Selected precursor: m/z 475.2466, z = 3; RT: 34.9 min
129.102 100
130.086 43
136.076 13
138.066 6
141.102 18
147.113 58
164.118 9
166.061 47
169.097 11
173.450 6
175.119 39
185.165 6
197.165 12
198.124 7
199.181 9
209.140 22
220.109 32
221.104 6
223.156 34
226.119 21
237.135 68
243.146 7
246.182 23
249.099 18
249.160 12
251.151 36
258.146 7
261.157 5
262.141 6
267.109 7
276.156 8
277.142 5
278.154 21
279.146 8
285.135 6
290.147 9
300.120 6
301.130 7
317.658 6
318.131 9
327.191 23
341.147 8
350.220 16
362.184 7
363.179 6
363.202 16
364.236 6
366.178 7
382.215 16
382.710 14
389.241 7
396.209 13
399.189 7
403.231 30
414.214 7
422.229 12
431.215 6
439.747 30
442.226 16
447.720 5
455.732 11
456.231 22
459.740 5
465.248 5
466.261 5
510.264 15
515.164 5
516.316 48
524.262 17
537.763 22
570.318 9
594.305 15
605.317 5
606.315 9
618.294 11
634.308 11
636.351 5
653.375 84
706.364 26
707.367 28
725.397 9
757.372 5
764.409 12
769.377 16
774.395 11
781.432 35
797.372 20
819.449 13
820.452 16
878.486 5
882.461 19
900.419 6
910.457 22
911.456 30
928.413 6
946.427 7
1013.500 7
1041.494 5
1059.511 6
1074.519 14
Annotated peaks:
y1	147.11
y2	278.15
y5	618.29
y6	774.40
y7	911.46
y7 2+	456.23
y8	1074.52
y8 2+	537.76
y9 2+	594.31
y10 3+	442.23
b2	237.14
b3	350.22
y1-H2O	129.10
y1-NH3	130.09
y6-NH3	757.37
y7-NH3 2+	447.72
a2	209.14
int(PNE)	341.15
int(HLY)	414.21
int(LYHR)	570.32
immonium Y	136.08
Possible peptides: {"VHLYHRPNEMK": 0.99}
Modifications: none
Calculated mass: 1422.7190 Da
Precursor error: -0.7 ppm
Intensity explained: 31%
Cleavages seen: 8 of 10
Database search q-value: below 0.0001
Protein match: Putative alanine racemase (HMPREF0397_1525, D5RE90)
Position in protein: 321-331
Protein's organism: Fusobacterium nucleatum
Order not shown by the fragments: P7-E9
Probable second peptide in the scan: KITSELEK, 2+, precursor 474.27. Ions: y2 276.16, y3 389.24, y5 605.32, y6 706.36, y7 819.45

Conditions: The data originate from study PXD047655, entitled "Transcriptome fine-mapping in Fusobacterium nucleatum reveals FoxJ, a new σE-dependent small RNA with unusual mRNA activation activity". Sampled organism(s): Fusobacterium nucleatum subsp. nucleatum ATCC 23726. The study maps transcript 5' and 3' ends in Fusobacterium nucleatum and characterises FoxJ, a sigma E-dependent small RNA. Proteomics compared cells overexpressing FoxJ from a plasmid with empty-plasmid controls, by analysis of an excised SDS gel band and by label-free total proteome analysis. Cleavage enzyme: trypsin. The measurements used Orbitrap Fusion as the mass spectrometer and HCD for fragmentation.